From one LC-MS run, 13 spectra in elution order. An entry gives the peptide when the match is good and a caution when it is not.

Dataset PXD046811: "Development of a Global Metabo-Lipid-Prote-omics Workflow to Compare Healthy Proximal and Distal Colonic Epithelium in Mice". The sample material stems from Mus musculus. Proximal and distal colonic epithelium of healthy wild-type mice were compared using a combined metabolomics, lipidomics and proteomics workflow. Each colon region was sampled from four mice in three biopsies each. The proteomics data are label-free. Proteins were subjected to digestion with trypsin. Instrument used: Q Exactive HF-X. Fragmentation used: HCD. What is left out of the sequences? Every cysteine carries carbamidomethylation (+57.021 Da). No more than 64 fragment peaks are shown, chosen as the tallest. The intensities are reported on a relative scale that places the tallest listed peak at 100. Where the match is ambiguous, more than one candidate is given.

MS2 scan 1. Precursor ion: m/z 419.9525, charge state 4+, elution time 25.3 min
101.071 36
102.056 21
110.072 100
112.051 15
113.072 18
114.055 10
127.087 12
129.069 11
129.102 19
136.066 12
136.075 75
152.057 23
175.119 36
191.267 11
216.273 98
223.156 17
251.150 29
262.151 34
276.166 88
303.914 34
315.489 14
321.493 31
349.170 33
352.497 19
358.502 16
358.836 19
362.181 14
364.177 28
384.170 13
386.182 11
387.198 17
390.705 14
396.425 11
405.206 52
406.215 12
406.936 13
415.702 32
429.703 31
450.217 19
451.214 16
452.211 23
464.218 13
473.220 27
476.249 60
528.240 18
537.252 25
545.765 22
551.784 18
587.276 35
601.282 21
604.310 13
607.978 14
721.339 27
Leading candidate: HLEGHFHSQQAETR
Posterior probability: 0.99
Annotation: 175.119 [y1], 276.166 [y2], 405.206 [y3], 476.249 [y4], 604.310 [y5], 251.150 [b2], 721.339 [b6], 429.703 [b7²⁺], 473.220 [b8²⁺], 537.252 [b9²⁺], 358.502 [b9³⁺], 601.282 [b10²⁺], 387.198 [y3-H2O], 587.276 [y5-NH3], 362.181 [b3-H2O], 464.218 [b8-H2O²⁺], 528.240 [b9-H2O²⁺], 223.156 [a2], 415.702 [p-NH3⁴⁺], 101.071 [imm. Q], 102.056 [imm. E], 110.072 [imm. H], 358.836 [b9³⁺+i]

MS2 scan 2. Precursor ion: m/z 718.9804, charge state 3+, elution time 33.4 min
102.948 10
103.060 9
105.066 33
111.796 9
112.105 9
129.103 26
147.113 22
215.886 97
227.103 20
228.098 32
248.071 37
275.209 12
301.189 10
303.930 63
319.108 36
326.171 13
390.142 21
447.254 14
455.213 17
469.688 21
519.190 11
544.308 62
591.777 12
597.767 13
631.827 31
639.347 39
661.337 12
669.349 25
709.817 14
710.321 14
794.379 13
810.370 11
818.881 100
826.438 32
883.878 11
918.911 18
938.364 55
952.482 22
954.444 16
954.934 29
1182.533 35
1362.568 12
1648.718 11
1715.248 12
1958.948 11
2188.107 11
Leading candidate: SCAAEPEVEPEAHEGDGDKK
Posterior probability: 0.90
Annotation: 147.113 [y1], 275.209 [y2], 447.254 [y4], 1182.533 [y11], 591.777 [y11²⁺], 818.881 [y15²⁺], 918.911 [y17²⁺], 954.444 [y18²⁺], 248.071 [b2], 319.108 [b3], 390.142 [b4], 519.190 [b5], 129.103 [y1-H2O], 810.370 [y15-NH3²⁺], 326.171 [internal PEV], 455.213 [internal EPEV]

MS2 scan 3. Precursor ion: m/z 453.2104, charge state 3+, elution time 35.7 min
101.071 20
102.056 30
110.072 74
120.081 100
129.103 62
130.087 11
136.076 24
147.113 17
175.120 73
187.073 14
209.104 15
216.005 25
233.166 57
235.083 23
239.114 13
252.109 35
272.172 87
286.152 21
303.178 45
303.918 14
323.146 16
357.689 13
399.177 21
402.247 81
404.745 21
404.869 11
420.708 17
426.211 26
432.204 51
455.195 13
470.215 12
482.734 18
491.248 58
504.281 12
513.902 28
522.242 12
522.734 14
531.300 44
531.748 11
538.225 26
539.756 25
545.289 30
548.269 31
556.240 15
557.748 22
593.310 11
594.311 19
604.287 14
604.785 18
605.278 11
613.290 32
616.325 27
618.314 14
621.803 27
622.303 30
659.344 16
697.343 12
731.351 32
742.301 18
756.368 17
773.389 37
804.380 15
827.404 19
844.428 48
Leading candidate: HTSETADALCPR
Posterior probability: 0.99
Annotation: 175.120 [y1], 272.172 [y2], 432.204 [y3], 545.289 [y4], 616.325 [y5], 731.351 [y6], 239.114 [b2], 455.195 [b4], 556.240 [b5], 742.301 [b7], 538.225 [b5-H2O], 102.056 [imm. E], 110.072 [imm. H]
Probably co-isolated: LFNHANQEVQR (3+, m/z 452.57): 303.178 [y2], 402.247 [y3], 697.343 [b6], 773.389 [y6], 844.428 [y7]

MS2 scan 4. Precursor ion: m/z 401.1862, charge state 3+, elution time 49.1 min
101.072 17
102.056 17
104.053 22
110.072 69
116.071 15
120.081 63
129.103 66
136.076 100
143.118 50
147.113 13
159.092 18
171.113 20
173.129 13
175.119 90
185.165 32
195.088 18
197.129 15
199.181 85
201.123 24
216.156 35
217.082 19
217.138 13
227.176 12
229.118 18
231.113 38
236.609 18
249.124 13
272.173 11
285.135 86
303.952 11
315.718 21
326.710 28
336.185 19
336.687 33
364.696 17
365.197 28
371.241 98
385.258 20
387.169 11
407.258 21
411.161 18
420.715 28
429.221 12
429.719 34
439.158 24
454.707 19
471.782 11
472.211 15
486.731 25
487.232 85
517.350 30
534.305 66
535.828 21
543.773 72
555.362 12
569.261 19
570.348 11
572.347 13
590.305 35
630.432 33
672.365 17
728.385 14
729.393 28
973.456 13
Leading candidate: EFQLDPHCR
Posterior probability: 0.90
Annotation: 175.119 [y1], 472.211 [y3], 236.609 [y3²⁺], 569.261 [y4], 285.135 [y4²⁺], 454.707 [y7-NH3²⁺], 387.169 [b3-H2O], 102.056 [a1], 249.124 [a2], 101.072 [imm. Q], 110.072 [imm. H], 120.081 [imm. F]

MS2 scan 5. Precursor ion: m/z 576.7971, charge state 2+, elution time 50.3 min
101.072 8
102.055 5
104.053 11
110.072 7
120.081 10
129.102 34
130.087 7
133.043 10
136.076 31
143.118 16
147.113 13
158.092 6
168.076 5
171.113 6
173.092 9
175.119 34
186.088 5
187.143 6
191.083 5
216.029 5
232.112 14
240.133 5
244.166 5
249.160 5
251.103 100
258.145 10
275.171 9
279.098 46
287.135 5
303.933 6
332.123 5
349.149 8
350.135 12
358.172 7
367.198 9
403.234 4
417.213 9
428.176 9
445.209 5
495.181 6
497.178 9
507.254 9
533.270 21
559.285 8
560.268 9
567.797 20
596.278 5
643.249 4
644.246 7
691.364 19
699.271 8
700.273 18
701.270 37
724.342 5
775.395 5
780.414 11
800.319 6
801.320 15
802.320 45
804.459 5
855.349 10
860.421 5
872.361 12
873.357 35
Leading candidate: QGYILSTDQK
Posterior probability: 0.99
Annotation: 147.113 [y1], 275.171 [y2], 691.364 [y6], 186.088 [b2], 349.149 [b3], 129.102 [y1-H2O], 130.087 [y1-NH3], 258.145 [y2-NH3], 560.268 [y5-H2O], 168.076 [b2-H2O], 332.123 [b3-NH3], 445.209 [b4-NH3], 860.421 [b8-H2O], 101.072 [a1], 158.092 [a2], 567.797 [p-H2O²⁺], 136.076 [imm. Y]
Probably co-isolated: DYATGFCCR (2+, m/z 575.22): 175.119 [y1], 279.098 [b2], 350.135 [b3], 495.181 [y3], 699.271 [y5], 800.319 [y6]

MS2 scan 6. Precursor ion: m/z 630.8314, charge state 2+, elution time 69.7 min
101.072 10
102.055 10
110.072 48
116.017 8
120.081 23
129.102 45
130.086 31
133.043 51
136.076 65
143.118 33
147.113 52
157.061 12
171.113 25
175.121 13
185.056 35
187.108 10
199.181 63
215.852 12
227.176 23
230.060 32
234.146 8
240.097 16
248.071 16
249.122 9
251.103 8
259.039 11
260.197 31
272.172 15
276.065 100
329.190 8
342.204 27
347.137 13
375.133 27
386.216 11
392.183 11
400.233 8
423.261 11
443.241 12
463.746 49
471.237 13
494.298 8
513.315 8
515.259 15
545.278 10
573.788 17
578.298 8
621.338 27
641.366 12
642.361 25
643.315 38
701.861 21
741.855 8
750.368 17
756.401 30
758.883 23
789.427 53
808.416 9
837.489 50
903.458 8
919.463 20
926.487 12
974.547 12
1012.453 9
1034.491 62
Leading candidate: LLDYLQENPR
Posterior probability: 0.99
Annotation: 175.121 [y1], 272.172 [y2], 386.216 [y3], 515.259 [y4], 643.315 [y5], 756.401 [y6], 919.463 [y7], 1034.491 [y8], 227.176 [b2], 342.204 [b3], 199.181 [a2], 392.183 [internal LDY], 101.072 [imm. Q], 102.055 [imm. E], 136.076 [imm. Y]
Probably co-isolated: CDVNGQNEHPVFAYLK (3+, m/z 630.97): 147.113 [y1], 260.197 [y2], 276.065 [b2], 375.133 [b3], 423.261 [y3], 494.298 [y4], 641.366 [y5], 837.489 [y7], 974.547 [y8]

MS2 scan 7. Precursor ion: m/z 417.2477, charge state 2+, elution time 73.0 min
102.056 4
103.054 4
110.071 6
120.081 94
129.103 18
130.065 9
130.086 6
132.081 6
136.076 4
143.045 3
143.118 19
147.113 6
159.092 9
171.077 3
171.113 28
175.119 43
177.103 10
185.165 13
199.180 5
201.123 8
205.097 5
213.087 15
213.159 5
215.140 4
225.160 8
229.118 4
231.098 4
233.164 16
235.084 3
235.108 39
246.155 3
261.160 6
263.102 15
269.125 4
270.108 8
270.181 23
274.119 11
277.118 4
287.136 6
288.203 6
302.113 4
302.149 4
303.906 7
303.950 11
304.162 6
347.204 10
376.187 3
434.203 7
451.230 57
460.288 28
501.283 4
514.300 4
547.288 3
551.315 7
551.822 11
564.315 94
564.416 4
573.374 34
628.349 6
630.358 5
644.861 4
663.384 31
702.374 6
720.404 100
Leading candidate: LGVLFER
Posterior probability: 0.99
Annotation: 175.119 [y1], 304.162 [y2], 451.230 [y3], 564.315 [y4], 663.384 [y5], 720.404 [y6], 171.113 [b2], 270.181 [b3], 287.136 [y2-NH3], 434.203 [y3-NH3], 547.288 [y4-NH3], 143.118 [a2], 185.165 [internal VL-CO], 213.159 [internal VL], 233.164 [internal LF-CO], 261.160 [internal LF], 277.118 [internal FE], 102.056 [imm. E], 120.081 [imm. F]

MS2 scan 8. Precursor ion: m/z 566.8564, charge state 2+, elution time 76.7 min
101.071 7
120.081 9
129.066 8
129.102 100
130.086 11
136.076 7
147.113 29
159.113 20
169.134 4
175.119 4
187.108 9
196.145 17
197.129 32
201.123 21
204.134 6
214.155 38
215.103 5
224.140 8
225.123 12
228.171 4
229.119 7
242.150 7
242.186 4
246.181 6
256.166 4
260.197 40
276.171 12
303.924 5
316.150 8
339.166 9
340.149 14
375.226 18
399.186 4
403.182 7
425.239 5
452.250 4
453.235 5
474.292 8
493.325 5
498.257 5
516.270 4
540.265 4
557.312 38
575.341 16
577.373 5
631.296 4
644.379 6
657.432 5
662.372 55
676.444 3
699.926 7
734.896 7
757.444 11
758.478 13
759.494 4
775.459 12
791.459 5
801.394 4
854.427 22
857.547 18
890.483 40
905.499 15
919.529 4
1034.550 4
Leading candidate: FKVTGILAVGK
Posterior probability: 0.90
Annotation: 147.113 [y1], 204.134 [y2], 657.432 [y7], 758.478 [y8], 857.547 [y9], 493.325 [y10²⁺], 276.171 [b2], 129.102 [y1-H2O], 130.086 [y1-NH3], 187.108 [y2-NH3], 120.081 [imm. F]
Probably co-isolated: QIDLSTVDLK (2+, m/z 566.32): 242.150 [b2], 260.197 [y2], 375.226 [y3], 474.292 [y4], 575.341 [y5], 662.372 [y6], 775.459 [y7], 890.483 [y8]

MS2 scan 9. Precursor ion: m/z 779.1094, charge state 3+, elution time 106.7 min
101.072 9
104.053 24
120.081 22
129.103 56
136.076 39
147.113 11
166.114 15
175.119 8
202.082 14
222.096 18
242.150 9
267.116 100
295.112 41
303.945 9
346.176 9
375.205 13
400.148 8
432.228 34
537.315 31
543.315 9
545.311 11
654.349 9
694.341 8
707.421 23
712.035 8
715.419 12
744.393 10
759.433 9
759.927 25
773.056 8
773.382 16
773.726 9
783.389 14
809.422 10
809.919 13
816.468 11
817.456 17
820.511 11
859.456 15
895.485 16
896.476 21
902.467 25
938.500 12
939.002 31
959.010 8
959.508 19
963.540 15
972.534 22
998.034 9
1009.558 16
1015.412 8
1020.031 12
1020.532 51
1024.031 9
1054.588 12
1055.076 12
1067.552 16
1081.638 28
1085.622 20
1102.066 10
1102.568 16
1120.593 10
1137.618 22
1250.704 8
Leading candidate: KVITDSTLNLIQLLESYKEK
Posterior probability: 0.99
Annotation: 147.113 [y1], 654.349 [y5], 783.389 [y6], 896.476 [y7], 1009.558 [y8], 1137.618 [y9], 1250.704 [y10], 998.034 [y17²⁺], 1054.588 [y18²⁺], 972.534 [b9], 1085.622 [b10], 543.315 [b10²⁺], 129.103 [y1-H2O], 1120.593 [y9-NH3], 938.500 [y16-H2O²⁺], 939.002 [y16-NH3²⁺], 101.072 [imm. Q], 136.076 [imm. Y]

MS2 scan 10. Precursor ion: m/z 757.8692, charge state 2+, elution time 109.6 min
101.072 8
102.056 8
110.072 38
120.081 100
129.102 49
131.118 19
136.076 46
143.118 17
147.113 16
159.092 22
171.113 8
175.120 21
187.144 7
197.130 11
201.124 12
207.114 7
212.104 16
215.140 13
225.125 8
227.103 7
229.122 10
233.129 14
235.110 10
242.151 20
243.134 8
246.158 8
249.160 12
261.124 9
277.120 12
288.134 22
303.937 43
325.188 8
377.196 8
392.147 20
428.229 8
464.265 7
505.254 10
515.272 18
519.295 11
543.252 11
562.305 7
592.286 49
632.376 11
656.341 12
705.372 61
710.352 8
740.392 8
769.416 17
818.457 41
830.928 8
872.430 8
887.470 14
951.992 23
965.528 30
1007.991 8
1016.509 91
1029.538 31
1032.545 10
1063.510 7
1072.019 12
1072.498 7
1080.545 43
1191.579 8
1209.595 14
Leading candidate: ASFEDFIISQMAR
Posterior probability: 0.99
Annotation: 175.120 [y1], 246.158 [y2], 377.196 [y3], 505.254 [y4], 592.286 [y5], 705.372 [y6], 818.457 [y7], 965.528 [y8], 1080.545 [y9], 1209.595 [y10], 1063.510 [y9-NH3], 1191.579 [y10-H2O], 288.134 [b3-H2O], 392.147 [internal FED], 101.072 [imm. Q], 102.056 [imm. E], 120.081 [imm. F]

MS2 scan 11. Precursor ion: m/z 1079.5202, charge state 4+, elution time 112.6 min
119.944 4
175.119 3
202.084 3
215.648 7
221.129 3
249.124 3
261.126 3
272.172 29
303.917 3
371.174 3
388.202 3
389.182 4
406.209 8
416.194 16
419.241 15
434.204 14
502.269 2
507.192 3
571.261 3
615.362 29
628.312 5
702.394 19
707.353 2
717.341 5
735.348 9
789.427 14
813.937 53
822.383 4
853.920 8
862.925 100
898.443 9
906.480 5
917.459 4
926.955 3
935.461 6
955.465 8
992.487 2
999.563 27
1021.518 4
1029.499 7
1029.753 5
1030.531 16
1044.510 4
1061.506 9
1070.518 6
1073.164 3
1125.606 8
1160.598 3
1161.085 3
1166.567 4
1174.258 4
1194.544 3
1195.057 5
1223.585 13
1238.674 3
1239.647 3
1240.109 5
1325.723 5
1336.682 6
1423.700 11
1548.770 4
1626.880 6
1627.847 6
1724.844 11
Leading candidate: SNPYMDSPQSIGFQATISAPHMHAYALELLFDQLHEGAK
Posterior probability: 0.60
Annotation: 1044.510 [y9], 1160.598 [y20²⁺], 1174.258 [y32³⁺], 202.084 [b2]

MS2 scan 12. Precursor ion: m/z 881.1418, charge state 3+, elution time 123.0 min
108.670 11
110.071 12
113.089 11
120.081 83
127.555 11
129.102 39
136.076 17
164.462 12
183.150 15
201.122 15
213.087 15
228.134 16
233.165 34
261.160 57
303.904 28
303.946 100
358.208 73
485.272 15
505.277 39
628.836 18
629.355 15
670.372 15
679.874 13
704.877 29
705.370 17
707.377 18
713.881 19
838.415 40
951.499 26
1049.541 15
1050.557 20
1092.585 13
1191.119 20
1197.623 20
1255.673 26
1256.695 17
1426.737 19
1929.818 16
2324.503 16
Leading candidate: LFIVDARPAMAATSFVLMTTFPNK
Posterior probability: 0.90
Annotation: 358.208 [y3], 505.277 [y4], 707.377 [y6], 838.415 [y7], 951.499 [y8], 1050.557 [y9], 1197.623 [y10], 261.160 [b2], 1256.695 [b12], 628.836 [b12²⁺], 1191.119 [b22²⁺], 129.102 [y1-H2O], 1255.673 [y23-H2O²⁺], 670.372 [b13-H2O²⁺], 1426.737 [b14-H2O], 713.881 [b14-H2O²⁺], 233.165 [a2], 120.081 [imm. F]

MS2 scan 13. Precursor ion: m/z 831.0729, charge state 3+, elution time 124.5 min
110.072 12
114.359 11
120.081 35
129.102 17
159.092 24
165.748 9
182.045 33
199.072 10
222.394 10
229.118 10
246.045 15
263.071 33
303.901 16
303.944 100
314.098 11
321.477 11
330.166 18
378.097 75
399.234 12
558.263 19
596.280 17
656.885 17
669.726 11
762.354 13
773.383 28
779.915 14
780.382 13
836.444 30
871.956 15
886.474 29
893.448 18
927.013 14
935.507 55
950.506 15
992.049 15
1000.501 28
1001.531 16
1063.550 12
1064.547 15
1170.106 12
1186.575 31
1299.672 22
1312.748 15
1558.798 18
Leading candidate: DM(ox)DLTEVITGTLWNLSSHDSIK
Posterior probability: 0.90
Annotation: 773.383 [y7], 886.474 [y8], 1000.501 [y9], 1186.575 [y10], 1299.672 [y11], 1558.798 [y14], 836.444 [y15²⁺], 950.506 [y17²⁺], 263.071 [b2], 378.097 [b3], 129.102 [y1-H2O], 199.072 [b2-CH4SO], 314.098 [b3-CH4SO], 330.166 [internal DLT], 110.072 [imm. H], 159.092 [imm. W]